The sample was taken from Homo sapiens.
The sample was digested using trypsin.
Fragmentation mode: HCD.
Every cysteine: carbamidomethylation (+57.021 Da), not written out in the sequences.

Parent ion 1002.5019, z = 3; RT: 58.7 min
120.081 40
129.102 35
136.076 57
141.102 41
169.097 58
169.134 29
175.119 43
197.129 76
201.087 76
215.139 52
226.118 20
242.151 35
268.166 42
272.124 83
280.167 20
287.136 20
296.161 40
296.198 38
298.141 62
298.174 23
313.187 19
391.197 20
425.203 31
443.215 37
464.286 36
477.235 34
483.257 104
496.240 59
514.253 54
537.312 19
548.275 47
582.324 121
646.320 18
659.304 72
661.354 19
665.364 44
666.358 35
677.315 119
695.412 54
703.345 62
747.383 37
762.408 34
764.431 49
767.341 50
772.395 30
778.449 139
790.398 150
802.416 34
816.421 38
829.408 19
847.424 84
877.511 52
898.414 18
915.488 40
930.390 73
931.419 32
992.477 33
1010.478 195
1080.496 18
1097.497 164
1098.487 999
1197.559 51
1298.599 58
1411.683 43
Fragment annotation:
  175.119 y1
  391.197 y3
  767.341 y6
  930.390 y7
  1098.487 y9
  1197.559 y10
  1298.599 y11
  1411.683 y12
  287.136 y2-NH3
  1080.496 y9-H2O
  268.166 int(VPA)
  272.124 int(AEA)
  280.167 int(TVP-H2O)
  298.174 int(TVP)
  477.235 int(EAYL)
  120.081 imm. F
  136.076 imm. Y
Top candidate: ETAEAYLGQPVKHAVITVPAYFNDSQ(+0.98)R
Confidence: 0.85
Other possibilities: ETAEAYLGQPVKHAVITVPAYFN(+0.98)DSQR, probability 0.05
The peaks do not settle the modification site.
Modifications: deamidation on Q26 | Calculated mass: 3004.4931 Da | Mass error: -3.1 ppm | Backbone bonds with an ion: 8 of 26 | Protein's organism: Homo sapiens